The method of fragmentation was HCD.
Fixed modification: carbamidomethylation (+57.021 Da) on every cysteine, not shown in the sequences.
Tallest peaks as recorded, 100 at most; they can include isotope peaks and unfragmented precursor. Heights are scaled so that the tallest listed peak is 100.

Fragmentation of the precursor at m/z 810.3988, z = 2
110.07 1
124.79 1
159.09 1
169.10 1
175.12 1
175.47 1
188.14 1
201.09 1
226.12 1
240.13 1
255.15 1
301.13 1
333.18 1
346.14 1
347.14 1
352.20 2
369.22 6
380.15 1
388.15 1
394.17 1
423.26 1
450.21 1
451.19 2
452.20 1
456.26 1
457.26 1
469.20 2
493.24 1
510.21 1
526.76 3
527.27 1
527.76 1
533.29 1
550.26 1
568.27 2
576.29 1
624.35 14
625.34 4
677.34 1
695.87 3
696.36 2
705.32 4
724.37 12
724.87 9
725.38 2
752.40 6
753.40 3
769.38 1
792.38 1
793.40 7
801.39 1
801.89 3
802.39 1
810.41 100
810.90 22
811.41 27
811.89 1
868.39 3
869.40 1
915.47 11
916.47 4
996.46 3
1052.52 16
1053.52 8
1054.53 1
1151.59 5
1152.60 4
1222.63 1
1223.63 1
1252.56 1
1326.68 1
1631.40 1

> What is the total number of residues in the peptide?
A total of 16 residues.

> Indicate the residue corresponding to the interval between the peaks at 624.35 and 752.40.
The step is 128.05; glutamine (Q) has residue mass 128.06 and matches it.

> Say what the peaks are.
m/z 175.12: y(1)
m/z 369.22: y(3)
m/z 456.26: y(4)
m/z 624.35: y(6)
m/z 752.40: y(7)
m/z 915.47: y(8)
m/z 1052.52: y(9)
m/z 526.76: y(9)++
m/z 1151.59: y(10)
m/z 1222.63: y(11)
m/z 695.87: y(13)++
m/z 724.37: y(14)++
m/z 469.20: b(6)
m/z 568.27: b(7)
m/z 705.32: b(8)
m/z 868.39: b(9)
m/z 996.46: b(10)
m/z 255.15: y(2)-NH3
m/z 352.20: y(3)-NH3
m/z 380.15: b(5)-H2O
m/z 451.19: b(6)-H2O
m/z 550.26: b(7)-H2O
m/z 801.39: p-H2O++
m/z 169.10: PA internal
m/z 226.12: QP internal
m/z 240.13: PAA internal
m/z 301.13: HY internal
m/z 110.07: H immonium
m/z 452.20: b(6)-H2O isotope
m/z 625.34: y(6) isotope
m/z 696.36: y(13)++ isotope
m/z 724.87: y(14)++ isotope
m/z 725.38: y(14)++ 2nd isotope
m/z 753.40: y(7) isotope
m/z 916.47: y(8) isotope
m/z 1053.52: y(9) isotope
m/z 1054.53: y(9) 2nd isotope
m/z 1152.60: y(10) isotope
m/z 1223.63: y(11) isotope

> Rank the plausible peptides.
{"GN[Deamidated]GPAAVHYQPASPPR": "99%"}